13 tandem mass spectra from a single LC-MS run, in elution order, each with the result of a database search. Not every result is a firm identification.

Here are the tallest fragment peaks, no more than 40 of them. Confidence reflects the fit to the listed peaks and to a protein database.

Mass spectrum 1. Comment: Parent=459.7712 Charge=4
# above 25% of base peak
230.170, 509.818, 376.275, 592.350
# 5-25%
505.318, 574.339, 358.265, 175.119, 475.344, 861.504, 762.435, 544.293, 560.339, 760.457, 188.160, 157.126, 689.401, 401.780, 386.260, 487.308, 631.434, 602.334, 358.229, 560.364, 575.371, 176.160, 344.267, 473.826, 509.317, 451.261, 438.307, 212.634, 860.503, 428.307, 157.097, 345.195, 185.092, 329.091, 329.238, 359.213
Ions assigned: [(376.275, "y1 +K[TMT6plex]"), (505.318, "y2 +E"), (592.350, "y3 +S"), (689.401, "y4 +P"), (358.265, "b1 +[TMT6plex]-K"), (401.780, "b3^2 +K[TMT6plex]S"), (509.818, "b5^2 +TD"), (574.339, "b6^2 +E"), (487.308, "y2-H2O"), (157.097, "int PS-CO"), (185.092, "int PS"), (230.170, "cleaved tag")]
Interpretation: [TMT6plex]-KK[TMT6plex]STDEPSEK[TMT6plex] - very likely
PTMs: a TMT 6/10/11-plex tag on the N-terminus, a TMT 6/10/11-plex tag on K2 and a TMT 6/10/11-plex tag on K10 | Precursor mass error: -2.8 ppm | Order taken from the database: K2-S3, T4-D5

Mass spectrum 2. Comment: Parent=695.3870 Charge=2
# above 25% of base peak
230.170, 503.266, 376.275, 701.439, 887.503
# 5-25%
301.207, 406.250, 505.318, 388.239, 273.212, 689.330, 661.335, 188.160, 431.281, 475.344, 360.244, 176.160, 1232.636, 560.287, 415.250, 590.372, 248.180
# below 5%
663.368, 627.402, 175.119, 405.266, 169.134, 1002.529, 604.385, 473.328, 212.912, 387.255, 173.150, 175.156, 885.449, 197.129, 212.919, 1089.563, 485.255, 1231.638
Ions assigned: [(376.275, "y1 +K[TMT6plex]"), (505.318, "y2 +E"), (604.385, "y3 +V"), (701.439, "y4 +P"), (887.503, "y6 +GE"), (1002.529, "y7 +N[Deamidated]"), (1089.563, "y8 +S"), (301.207, "b1 +[TMT6plex]-A"), (388.239, "b2 +S"), (503.266, "b3 +N[Deamidated]"), (560.287, "b4 +G"), (689.330, "b5 +E"), (885.449, "b7 +PV"), (485.255, "b3-H2O"), (273.212, "a1"), (360.244, "a2"), (661.335, "a5"), (169.134, "int PV-CO"), (197.129, "int PV"), (230.170, "cleaved tag")]
Interpretation: [TMT6plex]-ASN[Deamidated]GEPVEK[TMT6plex] - near certain
PTMs: a TMT 6/10/11-plex tag on the N-terminus, deamidation on N3 and a TMT 6/10/11-plex tag on K9 | Precursor mass error: +3.0 ppm | Order taken from the database: none

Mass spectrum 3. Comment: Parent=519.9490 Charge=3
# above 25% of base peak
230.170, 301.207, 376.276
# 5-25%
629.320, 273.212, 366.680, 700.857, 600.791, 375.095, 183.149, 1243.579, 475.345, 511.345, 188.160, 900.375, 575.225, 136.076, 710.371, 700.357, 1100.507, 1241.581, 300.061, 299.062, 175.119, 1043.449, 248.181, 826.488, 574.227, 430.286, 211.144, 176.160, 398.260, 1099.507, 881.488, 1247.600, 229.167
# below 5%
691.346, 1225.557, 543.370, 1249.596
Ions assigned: [(376.276, "y1 +K[TMT6plex]"), (710.371, "y4 +SSC[Carbamidomethyl]"), (629.320, "y9^2"), (301.207, "b1 +[TMT6plex]-A"), (398.260, "b2 +P"), (511.345, "b3 +I"), (273.212, "a1"), (230.170, "cleaved tag")]
Interpretation: [TMT6plex]-APILSDSSC[Carbamidomethyl]K[TMT6plex] with a sodium ion in place of a proton (+21.982 Da) (unlocalised) - very likely

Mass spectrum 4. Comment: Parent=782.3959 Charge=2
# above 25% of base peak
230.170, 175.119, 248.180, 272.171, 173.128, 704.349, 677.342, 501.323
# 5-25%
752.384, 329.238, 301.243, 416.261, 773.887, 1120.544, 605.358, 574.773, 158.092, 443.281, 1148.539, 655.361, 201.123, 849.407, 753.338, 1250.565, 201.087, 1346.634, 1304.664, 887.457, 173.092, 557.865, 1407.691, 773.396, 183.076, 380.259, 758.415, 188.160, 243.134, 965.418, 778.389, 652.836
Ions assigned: [(175.119, "y1 +R"), (416.261, "y4 +ALG"), (758.415, "y8"), (887.457, "y9 +E"), (329.238, "b1 +[TMT6plex]-V"), (443.281, "b2 +N"), (677.342, "b4 +PD[Cation:Na]"), (1148.539, "b9"), (158.092, "y1-NH3"), (301.243, "a1"), (1120.544, "a9"), (773.396, "p-H2O^2"), (773.887, "p-NH3^2"), (230.170, "cleaved tag")]
Interpretation: [TMT6plex]-VNPDEVGGEALGR with a sodium ion in place of a proton (+21.982 Da) (unlocalised) - very likely

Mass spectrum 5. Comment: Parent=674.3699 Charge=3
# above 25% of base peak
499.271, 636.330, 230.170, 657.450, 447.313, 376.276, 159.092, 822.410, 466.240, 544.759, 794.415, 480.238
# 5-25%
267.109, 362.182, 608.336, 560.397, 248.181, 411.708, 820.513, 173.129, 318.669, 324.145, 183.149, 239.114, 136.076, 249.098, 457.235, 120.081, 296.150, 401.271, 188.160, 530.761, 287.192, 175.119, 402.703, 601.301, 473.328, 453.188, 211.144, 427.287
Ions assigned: [(376.276, "y1 +K[TMT6plex]"), (447.313, "y2 +A"), (560.397, "y3 +I"), (657.450, "y4 +P"), (820.513, "y5 +Y"), (287.192, "b1 +[TMT6plex]-G"), (499.271, "b3 +PD"), (636.330, "b4 +H"), (318.669, "b4^2"), (822.410, "b5 +W"), (411.708, "b5^2"), (480.238, "b6^2 +H"), (544.759, "b7^2 +E"), (601.301, "b8^2 +L"), (402.703, "b5-H2O^2"), (608.336, "a4"), (794.415, "a5"), (183.149, "int PI-CO"), (211.144, "int PI"), (239.114, "int HE-CO"), (249.098, "int HE-H2O"), (267.109, "int HE"), (296.150, "int HW-CO"), (324.145, "int HW"), (453.188, "int WHE"), (136.076, "imm(Y)"), (159.092, "imm(W)"), (230.170, "cleaved tag")]
Interpretation: [TMT6plex]-GPDHWHELYPIAK[TMT6plex] - near certain
PTMs: a TMT 6/10/11-plex tag on the N-terminus and a TMT 6/10/11-plex tag on K13 | Precursor mass error: -2.8 ppm | Order taken from the database: P2-D3

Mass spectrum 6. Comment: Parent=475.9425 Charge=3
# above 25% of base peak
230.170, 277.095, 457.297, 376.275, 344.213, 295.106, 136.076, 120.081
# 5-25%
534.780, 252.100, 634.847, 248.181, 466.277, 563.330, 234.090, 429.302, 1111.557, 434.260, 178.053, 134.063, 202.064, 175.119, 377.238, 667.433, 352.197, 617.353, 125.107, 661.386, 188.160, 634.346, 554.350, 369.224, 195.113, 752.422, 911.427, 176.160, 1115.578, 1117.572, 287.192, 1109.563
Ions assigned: [(376.275, "y1 +K[TMT6plex]"), (287.192, "b1 +[TMT6plex]-G"), (434.260, "b2 +F"), (120.081, "imm(F)"), (230.170, "cleaved tag")]
Interpretation: [TMT6plex]-GFLPPASEK[TMT6plex] plus a sodium ion in place of a proton (+21.982 Da), site not determined - long shot

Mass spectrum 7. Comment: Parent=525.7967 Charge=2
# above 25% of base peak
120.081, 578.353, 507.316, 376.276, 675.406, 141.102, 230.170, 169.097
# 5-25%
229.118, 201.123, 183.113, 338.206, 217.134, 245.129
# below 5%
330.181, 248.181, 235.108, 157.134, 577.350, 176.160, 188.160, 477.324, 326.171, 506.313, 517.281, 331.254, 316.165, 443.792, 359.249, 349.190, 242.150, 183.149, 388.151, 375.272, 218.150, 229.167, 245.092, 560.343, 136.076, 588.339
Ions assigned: [(376.276, "y1 +K[TMT6plex]"), (507.316, "y2 +M"), (578.353, "y3 +A"), (675.406, "y4 +P"), (338.206, "y4^2"), (229.118, "b2 +LD"), (359.249, "y1-NH3"), (560.343, "y3-H2O"), (201.123, "a2"), (517.281, "p-NH3^2"), (141.102, "int PA-CO"), (169.097, "int PA"), (217.134, "int FP-CO"), (245.129, "int FP"), (316.165, "int FPA"), (120.081, "imm(F)"), (230.170, "cleaved tag")]
Interpretation: LDFPAMK[TMT6plex] - near certain
PTMs: a TMT 6/10/11-plex tag on K7 | Precursor mass error: +0.6 ppm | Order taken from the database: L1-D2

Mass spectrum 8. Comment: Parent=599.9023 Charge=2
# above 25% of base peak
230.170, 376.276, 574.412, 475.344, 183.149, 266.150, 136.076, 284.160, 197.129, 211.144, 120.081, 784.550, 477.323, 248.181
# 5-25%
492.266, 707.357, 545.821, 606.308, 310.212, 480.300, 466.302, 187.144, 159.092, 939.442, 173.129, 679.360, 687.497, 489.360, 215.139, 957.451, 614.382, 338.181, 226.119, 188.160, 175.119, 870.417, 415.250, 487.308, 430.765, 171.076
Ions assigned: [(376.276, "y1 +K[TMT6plex]"), (475.344, "y2 +V"), (574.412, "y3 +V"), (687.497, "y4 +I"), (784.550, "y5 +P"), (215.139, "b2 +LT"), (197.129, "b2-H2O"), (284.160, "b3-H2O"), (187.144, "a2"), (310.212, "int PIV"), (230.170, "cleaved tag")]
Interpretation: LTSLPIVVK[TMT6plex] - near certain
PTMs: a TMT 6/10/11-plex tag on K9 | Precursor mass error: +0.1 ppm | Order taken from the database: L1-T2, S3-L4

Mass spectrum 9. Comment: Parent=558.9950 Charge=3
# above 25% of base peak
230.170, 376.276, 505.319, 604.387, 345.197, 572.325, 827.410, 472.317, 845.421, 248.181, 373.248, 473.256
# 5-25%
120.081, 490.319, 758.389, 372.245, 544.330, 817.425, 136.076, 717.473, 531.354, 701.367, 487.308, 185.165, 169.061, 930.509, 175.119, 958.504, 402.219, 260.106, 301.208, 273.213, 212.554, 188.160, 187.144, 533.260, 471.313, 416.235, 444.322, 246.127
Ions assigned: [(376.276, "y1 +K[TMT6plex]"), (505.319, "y2 +E"), (604.387, "y3 +V"), (717.473, "y4 +I"), (345.197, "b1 +[TMT6plex]-N[Deamidated]"), (416.235, "b2 +A"), (473.256, "b3 +G"), (572.325, "b4 +V"), (701.367, "b5 +E"), (758.389, "b6 +G"), (845.421, "b7 +S"), (958.504, "b8 +L"), (487.308, "y2-H2O"), (827.410, "b7-H2O"), (544.330, "a4"), (817.425, "a7"), (930.509, "a8"), (230.170, "cleaved tag")]
Interpretation: [TMT6plex]-N[Deamidated]AGVEGSLIVEK[TMT6plex] - near certain
PTMs: a TMT 6/10/11-plex tag on the N-terminus, deamidation on N1 and a TMT 6/10/11-plex tag on K12 | Precursor mass error: +1.6 ppm | Order taken from the database: none

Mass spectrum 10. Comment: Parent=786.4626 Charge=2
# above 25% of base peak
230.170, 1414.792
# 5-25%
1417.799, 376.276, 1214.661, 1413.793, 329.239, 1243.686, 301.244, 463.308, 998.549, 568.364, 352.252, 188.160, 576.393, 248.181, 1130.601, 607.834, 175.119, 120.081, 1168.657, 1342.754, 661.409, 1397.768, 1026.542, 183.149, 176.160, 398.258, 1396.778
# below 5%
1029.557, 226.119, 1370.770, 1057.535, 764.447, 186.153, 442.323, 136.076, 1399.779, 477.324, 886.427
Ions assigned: [(376.276, "y1 +K[TMT6plex]"), (1029.557, "y7"), (1130.601, "y8 +T"), (1243.686, "y9 +I"), (329.239, "b1 +[TMT6plex]-V"), (442.323, "b2 +I"), (1026.542, "b7"), (301.244, "a1"), (998.549, "a7"), (120.081, "imm(F)"), (230.170, "cleaved tag")]
Interpretation: [TMT6plex]-VITAFNEGLK[TMT6plex], carrying a sodium ion in place of a proton (+21.982 Da) at an undetermined site - very likely

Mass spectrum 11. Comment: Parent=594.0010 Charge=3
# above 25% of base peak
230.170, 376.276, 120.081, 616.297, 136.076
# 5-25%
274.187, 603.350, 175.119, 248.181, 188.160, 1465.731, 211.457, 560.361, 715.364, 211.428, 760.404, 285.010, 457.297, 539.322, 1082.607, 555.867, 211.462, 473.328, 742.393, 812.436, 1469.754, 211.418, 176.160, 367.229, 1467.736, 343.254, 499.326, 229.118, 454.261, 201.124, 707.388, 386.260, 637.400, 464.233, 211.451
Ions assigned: [(376.276, "y1 +K[TMT6plex]"), (1082.607, "y7"), (707.388, "y10^2 +SLM"), (367.229, "b1 +[TMT6plex]-H"), (454.261, "b2 +S"), (230.170, "cleaved tag")]
Interpretation: [TMT6plex]-HSLMPMLETLK[TMT6plex], carrying a sodium ion in place of a proton (+21.982 Da) at an undetermined site - toss-up

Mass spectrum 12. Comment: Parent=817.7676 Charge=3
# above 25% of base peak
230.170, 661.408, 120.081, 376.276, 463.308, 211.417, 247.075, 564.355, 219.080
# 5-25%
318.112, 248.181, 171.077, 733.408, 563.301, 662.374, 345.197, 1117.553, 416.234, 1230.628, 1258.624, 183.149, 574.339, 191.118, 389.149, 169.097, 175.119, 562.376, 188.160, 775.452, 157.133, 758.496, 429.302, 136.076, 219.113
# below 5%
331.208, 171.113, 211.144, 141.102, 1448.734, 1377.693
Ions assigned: [(376.276, "y1 +K[TMT6plex]"), (463.308, "y2 +S"), (564.355, "y3 +T"), (661.408, "y4 +P"), (331.208, "y4^2"), (775.452, "y5 +N"), (247.075, "b2 +DM"), (318.112, "b3 +A"), (389.149, "b4 +A"), (1258.624, "b11"), (219.080, "a2"), (1230.628, "a11"), (183.149, "int PI-CO"), (191.118, "int AF-CO"), (211.144, "int PI"), (219.113, "int AF"), (120.081, "imm(F)"), (230.170, "cleaved tag")]
Interpretation: DMAAFNERPIIFALSNPTSK[TMT6plex] - very likely
PTMs: a TMT 6/10/11-plex tag on K20 | Precursor mass error: -0.9 ppm | Order taken from the database: D1-M2, F5-I11, F12-S15

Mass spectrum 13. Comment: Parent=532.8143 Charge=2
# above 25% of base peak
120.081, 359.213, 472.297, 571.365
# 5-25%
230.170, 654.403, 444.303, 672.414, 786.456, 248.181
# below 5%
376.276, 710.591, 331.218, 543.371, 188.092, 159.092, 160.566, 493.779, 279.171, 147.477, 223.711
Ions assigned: [(279.171, "y2 +FL"), (359.213, "b1 +[TMT6plex]-E"), (472.297, "b2 +I"), (571.365, "b3 +V"), (672.414, "b4 +T"), (786.456, "b5 +N"), (654.403, "b4-H2O"), (331.218, "a1"), (444.303, "a2"), (543.371, "a3"), (120.081, "imm(F)"), (230.170, "cleaved tag")]
Interpretation: [TMT6plex]-EIVTNFL - near certain
PTMs: a TMT 6/10/11-plex tag on the N-terminus | Precursor mass error: +2.2 ppm | Order taken from the database: F6-L7

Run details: The biological source of the sample is Mus musculus. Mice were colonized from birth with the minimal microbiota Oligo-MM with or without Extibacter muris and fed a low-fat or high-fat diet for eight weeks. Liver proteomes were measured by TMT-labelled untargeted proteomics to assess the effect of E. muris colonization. Experimental condition: material: liver. Protein digestion was performed with trypsin. Instrument | Q Exactive HF.